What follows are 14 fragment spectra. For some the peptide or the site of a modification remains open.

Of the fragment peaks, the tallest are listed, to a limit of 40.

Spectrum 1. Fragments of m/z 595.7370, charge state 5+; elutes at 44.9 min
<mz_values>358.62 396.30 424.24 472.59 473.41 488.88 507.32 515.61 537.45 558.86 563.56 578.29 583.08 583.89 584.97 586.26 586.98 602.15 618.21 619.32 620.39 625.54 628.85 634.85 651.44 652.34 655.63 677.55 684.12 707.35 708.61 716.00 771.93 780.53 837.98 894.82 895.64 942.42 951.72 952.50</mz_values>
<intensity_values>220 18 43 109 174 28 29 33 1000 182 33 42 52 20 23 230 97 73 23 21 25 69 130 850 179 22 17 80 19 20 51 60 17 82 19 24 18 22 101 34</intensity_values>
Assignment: K(+229.16)ETK(+229.16)PEPM(+15.99)EEDLPENK(+229.16)K(+229.16)
Confidence: 0.60
Runners-up: (+229.16)-KETK(+229.16)PEPM(+15.99)EEDLPENK(+229.16)K(+229.16) - 0.40
Precursor neutral mass: 2973.649 Da
Peak identities under the best match:
y3++ 424.24
b4++ 473.41
y4++ 488.88
y5++ 537.45
b10+++ 558.86
b6++ 586.26
b7++ or b12+++ 634.85
y7++ 651.44
b8++ 708.61
y8++ 716.00
y9++ 780.53
b12++ 951.72

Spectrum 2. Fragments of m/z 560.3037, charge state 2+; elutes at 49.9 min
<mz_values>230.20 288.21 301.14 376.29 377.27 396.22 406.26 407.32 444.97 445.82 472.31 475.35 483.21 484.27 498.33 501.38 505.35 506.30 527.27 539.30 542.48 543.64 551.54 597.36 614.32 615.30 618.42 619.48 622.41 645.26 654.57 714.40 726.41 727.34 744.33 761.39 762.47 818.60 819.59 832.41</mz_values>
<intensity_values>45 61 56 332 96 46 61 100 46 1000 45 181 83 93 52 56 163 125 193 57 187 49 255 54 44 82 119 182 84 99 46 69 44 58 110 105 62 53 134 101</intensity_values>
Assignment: DNPGNFVK(+229.16)
Confidence: 0.95
Runners-up: none close
Modifications: a TMT 6/10/11-plex tag on K8 | Calculated mass: 1118.5923 Da | Precursor neutral mass: 1118.593 Da
Peak identities:
b2 230.20
y1 376.29
y1 isotope 377.27
y6++ 445.82
y2 475.35
b5 498.33
precursor-H2O++ 551.54
y3 622.41
b6 645.26
b7-H2O 726.41
b7-NH3 727.34
b7 744.33

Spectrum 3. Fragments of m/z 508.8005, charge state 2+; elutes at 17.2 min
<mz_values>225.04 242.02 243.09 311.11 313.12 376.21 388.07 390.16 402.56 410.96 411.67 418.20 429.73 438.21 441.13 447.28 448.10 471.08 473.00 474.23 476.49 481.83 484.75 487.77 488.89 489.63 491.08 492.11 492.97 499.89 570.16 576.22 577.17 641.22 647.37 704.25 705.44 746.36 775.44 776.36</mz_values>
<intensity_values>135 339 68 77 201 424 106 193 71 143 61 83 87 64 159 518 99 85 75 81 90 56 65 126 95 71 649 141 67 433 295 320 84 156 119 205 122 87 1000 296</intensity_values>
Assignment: IQAGAEAK(+229.16)
Confidence: 0.99
Runners-up: none close
Modifications: a TMT 6/10/11-plex tag on K8 | Calculated mass: 1015.5865 Da | Precursor neutral mass: 1015.586 Da
Peak identities:
b2-NH3 225.04
b2 242.02
b3 313.12
y1 376.21
y6++ 388.07
b5 441.13
y2 447.28
y2 isotope 448.10
precursor-H2O++ 499.89
b6 570.16
y3 576.22
y3 isotope 577.17
b7 641.22
y4 647.37
y5 704.25
y5 isotope 705.44
y6 775.44
y6 isotope 776.36

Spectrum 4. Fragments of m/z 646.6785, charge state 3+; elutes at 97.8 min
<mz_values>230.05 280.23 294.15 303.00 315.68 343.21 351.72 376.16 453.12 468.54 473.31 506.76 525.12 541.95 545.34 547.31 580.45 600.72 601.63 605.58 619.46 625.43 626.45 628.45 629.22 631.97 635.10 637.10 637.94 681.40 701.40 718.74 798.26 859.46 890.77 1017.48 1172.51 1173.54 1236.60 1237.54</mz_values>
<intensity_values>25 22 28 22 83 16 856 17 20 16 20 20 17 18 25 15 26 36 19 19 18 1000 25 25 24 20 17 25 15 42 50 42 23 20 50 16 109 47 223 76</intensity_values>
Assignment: (+229.16)-K(+229.16)N(+0.98)FYFLEM(+15.99)NTR
Confidence: 0.99
Runners-up: none close
Modifications: a TMT 6/10/11-plex tag on the N-terminus, a TMT 6/10/11-plex tag on K1, deamidation on N2 and oxidation on M8 | Calculated mass: 1937.0123 Da | Precursor neutral mass: 1937.014 Da
Peak identities:
b1++ 294.15
b2++ 351.72
b4++ 506.76
y8++ 545.34
b5++ 580.45
b6++ 637.10
b7++ 701.40
y9 1236.60
y9 isotope 1237.54

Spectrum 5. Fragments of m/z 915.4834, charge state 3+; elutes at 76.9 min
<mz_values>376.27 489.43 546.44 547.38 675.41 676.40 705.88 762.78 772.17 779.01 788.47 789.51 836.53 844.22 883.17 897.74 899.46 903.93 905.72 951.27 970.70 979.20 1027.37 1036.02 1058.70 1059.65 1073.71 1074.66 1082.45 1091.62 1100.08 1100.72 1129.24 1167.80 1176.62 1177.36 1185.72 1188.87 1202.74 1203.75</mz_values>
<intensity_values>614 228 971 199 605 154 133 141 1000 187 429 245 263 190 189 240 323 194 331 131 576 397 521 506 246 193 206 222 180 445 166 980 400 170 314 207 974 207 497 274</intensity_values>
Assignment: IK(+229.16)NENTEGSPQEDGVELEGLK(+229.16)
Confidence: 0.90
Runners-up: none close
Modifications: a TMT 6/10/11-plex tag on K2 and a TMT 6/10/11-plex tag on K21 | Calculated mass: 2743.4282 Da | Precursor neutral mass: 2743.428 Da
Peak identities:
y1 376.27
y2 489.43
y3 546.44
y3 isotope 547.38
y4 675.41
y4 isotope 676.40
y12++ 772.17
b12++ 779.01
y5 788.47
y5 isotope 789.51
b13++ 836.53
y14++ 844.22
b15-H2O++ 905.72
b16++ 979.20
b7 1058.70
b7 isotope 1059.65
y8 1073.71
b18++ 1100.08
y9 1188.87
b9 1202.74
b9 isotope 1203.75

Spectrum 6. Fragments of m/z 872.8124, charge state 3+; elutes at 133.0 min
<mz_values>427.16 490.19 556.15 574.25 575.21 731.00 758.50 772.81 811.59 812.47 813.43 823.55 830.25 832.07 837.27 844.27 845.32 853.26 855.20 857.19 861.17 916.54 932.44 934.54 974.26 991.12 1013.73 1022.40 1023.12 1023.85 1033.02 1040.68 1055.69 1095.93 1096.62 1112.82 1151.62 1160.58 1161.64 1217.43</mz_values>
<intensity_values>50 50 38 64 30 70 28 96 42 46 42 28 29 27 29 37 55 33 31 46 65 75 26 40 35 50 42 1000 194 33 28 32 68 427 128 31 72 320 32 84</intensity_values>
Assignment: SPIEFPDTADFLNK(+229.16)PSVILQR
Confidence: 0.90
Runners-up: none close
Modifications: a TMT 6/10/11-plex tag on K14 | Calculated mass: 2615.4162 Da | Precursor neutral mass: 2615.415 Da
Peak identities:
b4 427.16
b5-H2O 556.15
b5 574.25
b5 isotope 575.21
y11++ 772.81
y7 812.47
y12++ 830.25
y16++ 1022.40
y17++ 1095.93
y18++ 1160.58

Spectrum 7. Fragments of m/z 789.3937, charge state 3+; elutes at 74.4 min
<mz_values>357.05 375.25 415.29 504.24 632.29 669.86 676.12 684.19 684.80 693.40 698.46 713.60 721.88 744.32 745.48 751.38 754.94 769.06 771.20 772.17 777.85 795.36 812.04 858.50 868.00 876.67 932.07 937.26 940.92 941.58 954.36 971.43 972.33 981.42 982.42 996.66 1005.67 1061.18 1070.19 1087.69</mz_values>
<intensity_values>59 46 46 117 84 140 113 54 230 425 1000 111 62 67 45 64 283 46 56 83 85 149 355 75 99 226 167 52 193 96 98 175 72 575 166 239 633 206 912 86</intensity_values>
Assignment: NLEEEENLGK(+229.16)GEYQESLR
Confidence: 0.99
Runners-up: none close
Modifications: a TMT 6/10/11-plex tag on K10 | Calculated mass: 2365.1600 Da | Precursor neutral mass: 2365.159 Da
Peak identities:
b3 357.05
y3 375.25
y4 504.24
y5 632.29
y9++ 669.86
b10-NH3++ or b10-H2O++ 684.80
b10++ 693.40
y10++ 698.46
b11++ 721.88
b6 744.32
y17+++ 751.38
y11++ 754.94
b12-NH3++ or b12-H2O++ 777.85
y6 795.36
y12++ 812.04
b7 858.50
b13++ 868.00
y13++ 876.67
b14++ or y14-H2O++ 932.07
y14++ 940.92
b8-NH3 954.36
b8 971.43
b8 isotope 972.33
y8 981.42
y8 isotope 982.42
b15++ or y15-H2O++ 996.66
y15++ 1005.67
y16-H2O++ 1061.18
y16++ 1070.19
b17-H2O++ 1087.69

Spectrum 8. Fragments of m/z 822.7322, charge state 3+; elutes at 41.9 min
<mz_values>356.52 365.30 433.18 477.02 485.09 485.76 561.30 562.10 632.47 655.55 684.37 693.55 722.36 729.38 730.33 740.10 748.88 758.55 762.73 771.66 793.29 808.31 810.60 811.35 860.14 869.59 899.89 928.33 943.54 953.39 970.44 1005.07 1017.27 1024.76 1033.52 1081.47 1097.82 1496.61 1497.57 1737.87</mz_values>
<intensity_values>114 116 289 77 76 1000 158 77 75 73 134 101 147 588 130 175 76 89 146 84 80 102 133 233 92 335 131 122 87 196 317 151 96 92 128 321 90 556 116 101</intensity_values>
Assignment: SAGGGAGPGGAAGGGVGGGDEPGSPAQGK(+229.16)
Confidence: 0.99
Runners-up: none close
Modifications: a TMT 6/10/11-plex tag on K29 | Calculated mass: 2465.1734 Da | Precursor neutral mass: 2465.175 Da
Peak identities:
y5++ 365.30
y2 433.18
y8++ 485.76
y3 561.30
y4 632.47
b20++ 684.37
y13++ 693.55
b11-H2O 722.36
y5 729.38
y5 isotope 730.33
b21++ 748.88
y15++ 771.66
b12-H2O 793.29
b12 811.35
b24++ 869.59
y19++ 899.89
y20++ 928.33
b26++ 953.39
y8 970.44
y22++ 1005.07
b27++ 1017.27
y23++ 1033.52
b16 1081.47
y25++ 1097.82
b21 1496.61
b21 isotope 1497.57

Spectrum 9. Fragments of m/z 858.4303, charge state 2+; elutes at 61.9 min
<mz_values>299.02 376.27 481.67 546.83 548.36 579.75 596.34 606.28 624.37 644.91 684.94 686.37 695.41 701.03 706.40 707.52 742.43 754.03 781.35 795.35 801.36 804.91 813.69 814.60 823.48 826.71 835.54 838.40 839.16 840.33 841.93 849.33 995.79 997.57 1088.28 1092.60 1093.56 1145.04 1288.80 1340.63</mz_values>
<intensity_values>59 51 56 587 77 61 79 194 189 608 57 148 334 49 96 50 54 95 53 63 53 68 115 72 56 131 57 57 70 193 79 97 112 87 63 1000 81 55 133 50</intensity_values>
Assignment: YYTPVPC(+57.02)ESATAK(+229.16)
Confidence: 0.99
Runners-up: none close
Modifications: carbamidomethylation on C7 and a TMT 6/10/11-plex tag on K13 | Calculated mass: 1714.8439 Da | Precursor neutral mass: 1714.846 Da
Peak identities:
a2 299.02
y1 376.27
y8++ 546.83
y3 548.36
b5-H2O 606.28
b5 624.37
y10++ 644.91
y11-H2O++ 686.37
y11++ 695.41
y5 706.40
y5 isotope 707.52
y6 835.54
precursor-H2O++ 849.33
y7 995.79
y8 1092.60
y8 isotope 1093.56
y10 1288.80
b12 1340.63

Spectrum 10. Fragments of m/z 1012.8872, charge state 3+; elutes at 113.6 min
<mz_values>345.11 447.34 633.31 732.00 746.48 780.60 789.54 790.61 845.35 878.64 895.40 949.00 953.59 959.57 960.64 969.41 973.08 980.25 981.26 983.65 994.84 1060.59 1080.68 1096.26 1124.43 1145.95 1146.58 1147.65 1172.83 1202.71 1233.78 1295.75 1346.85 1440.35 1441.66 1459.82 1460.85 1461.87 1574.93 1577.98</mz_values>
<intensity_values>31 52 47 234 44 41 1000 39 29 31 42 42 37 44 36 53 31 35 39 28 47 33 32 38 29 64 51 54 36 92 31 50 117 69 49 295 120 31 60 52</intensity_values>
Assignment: (+229.16)-N(+0.98)GFIQSLK(+229.16)DDPSQSTNVLGEAK(+229.16)
Confidence: 0.95
Runners-up: none close
Modifications: a TMT 6/10/11-plex tag on the N-terminus, deamidation on N1, a TMT 6/10/11-plex tag on K8 and a TMT 6/10/11-plex tag on K22 | Calculated mass: 3035.6384 Da | Precursor neutral mass: 3035.640 Da
Peak identities:
b1 345.11
y2 447.34
y4 633.31
b9++ 732.00
y5 746.48
b10++ 789.54
y14++ 845.35
y7 959.57
y8 1060.59
y16++ 1080.68
y17++ 1124.43
b17++ 1146.58
y9 1147.65
b18++ 1202.71
b20++ 1295.75
y21++ 1346.85
y12 1459.82
y12 isotope 1460.85
y13 1574.93
b10 1577.98

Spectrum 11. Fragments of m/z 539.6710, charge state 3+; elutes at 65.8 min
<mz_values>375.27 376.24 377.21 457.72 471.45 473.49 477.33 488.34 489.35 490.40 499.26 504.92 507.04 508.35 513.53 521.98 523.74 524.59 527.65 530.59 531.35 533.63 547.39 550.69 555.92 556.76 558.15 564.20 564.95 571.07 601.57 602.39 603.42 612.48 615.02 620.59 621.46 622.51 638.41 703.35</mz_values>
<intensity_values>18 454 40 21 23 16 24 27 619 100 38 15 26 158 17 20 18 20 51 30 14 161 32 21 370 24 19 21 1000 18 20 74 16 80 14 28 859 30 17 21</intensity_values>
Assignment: K(+229.16)QLADETLLK(+229.16)
Confidence: 0.60
Runners-up: (+229.16)-KQLADETLLK(+229.16) - 0.05
Precursor neutral mass: 1615.991 Da
Peak identities under the best match:
y1 376.24
y1 isotope 377.21
b6++ 457.72
y2 489.35
y2 isotope 490.40
b7++ 508.35
precursor-H2O+++ 533.63
b8-H2O++ 555.92
b8++ 564.95
y3 602.39
y3 isotope 603.42
b9-H2O++ 612.48
b9++ 621.46
y4 703.35

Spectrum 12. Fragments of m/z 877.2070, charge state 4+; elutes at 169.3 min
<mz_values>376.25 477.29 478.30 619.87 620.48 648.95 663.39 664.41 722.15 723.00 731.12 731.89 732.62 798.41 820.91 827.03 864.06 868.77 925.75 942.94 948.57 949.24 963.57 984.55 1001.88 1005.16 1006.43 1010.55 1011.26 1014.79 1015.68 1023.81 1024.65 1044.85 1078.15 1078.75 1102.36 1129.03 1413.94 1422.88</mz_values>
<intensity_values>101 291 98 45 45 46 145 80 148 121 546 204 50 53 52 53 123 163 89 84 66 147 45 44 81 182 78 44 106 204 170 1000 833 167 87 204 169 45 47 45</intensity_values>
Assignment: NAATEDLWESLENASGK(+229.16)PIAAVMNTWTK(+229.16)
Confidence: 0.60
Runners-up: none close
Precursor neutral mass: 3504.799 Da
Peak identities:
y1 376.25
y2 477.29
y2 isotope 478.30
y3 663.39
y3 isotope 664.41
y11++ 731.12
b17++ 1023.81
b19++ 1129.03

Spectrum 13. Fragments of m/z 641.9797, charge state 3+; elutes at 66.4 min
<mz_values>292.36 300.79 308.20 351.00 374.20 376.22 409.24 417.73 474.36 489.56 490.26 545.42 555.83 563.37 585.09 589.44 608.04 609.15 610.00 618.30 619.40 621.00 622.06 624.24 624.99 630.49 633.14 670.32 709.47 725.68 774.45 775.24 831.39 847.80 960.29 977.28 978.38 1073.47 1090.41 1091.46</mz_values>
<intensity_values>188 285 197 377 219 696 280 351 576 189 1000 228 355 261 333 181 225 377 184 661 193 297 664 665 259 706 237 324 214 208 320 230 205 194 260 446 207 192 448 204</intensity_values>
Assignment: NNDLQDNYLSEQNK(+229.16)
Confidence: 0.99
Runners-up: none close
Modifications: a TMT 6/10/11-plex tag on K14 | Calculated mass: 1922.9173 Da | Precursor neutral mass: 1922.917 Da
Peak identities:
y4++ 374.20
y1 376.22
y5++ 417.73
y6++ 474.36
b8++ 489.56
y2 490.26
y7++ 555.83
b5 585.09
b10++ 589.44
y3 618.30
y3 isotope 619.40
y9++ 670.32
b8-NH3 960.29
b8 977.28
b8 isotope 978.38
b9 1090.41
b9 isotope 1091.46

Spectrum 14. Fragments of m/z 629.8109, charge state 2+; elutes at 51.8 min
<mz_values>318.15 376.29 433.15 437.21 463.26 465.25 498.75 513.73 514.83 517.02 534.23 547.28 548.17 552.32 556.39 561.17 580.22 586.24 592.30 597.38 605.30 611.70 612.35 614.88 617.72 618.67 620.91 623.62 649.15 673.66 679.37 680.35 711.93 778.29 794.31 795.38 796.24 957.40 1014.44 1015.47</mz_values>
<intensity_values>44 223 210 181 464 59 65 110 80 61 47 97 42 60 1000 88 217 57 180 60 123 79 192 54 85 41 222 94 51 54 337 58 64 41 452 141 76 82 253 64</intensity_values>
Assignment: FPGYDSESK(+229.16)
Confidence: 0.99
Runners-up: none close
Modifications: a TMT 6/10/11-plex tag on K9 | Calculated mass: 1257.6080 Da | Precursor neutral mass: 1257.607 Da
Peak identities:
y1 376.29
a4 437.21
y2 463.26
b4 465.25
y7-H2O++ 498.75
y8-H2O++ 547.28
y8++ 556.39
b5 580.22
y3 592.30
precursor-H2O++ 620.91
b6-H2O 649.15
y4 679.37
y4 isotope 680.35
b7-H2O 778.29
y5 794.31
y5 isotope 795.38
b7 796.24
y6 957.40
y7 1014.44
y7 isotope 1015.47

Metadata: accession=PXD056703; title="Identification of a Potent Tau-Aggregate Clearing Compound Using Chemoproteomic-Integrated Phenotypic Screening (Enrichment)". The sample originates from Homo sapiens. The sample: strain: SH-SY5Y; material: cell lysate; extract: streptavidin enrichment of probe-labelled proteins. For digestion, trypsin was used. These are CID spectra acquired on Orbitrap Fusion Lumos. MS2 resolution: low (0.5 m/z tolerance).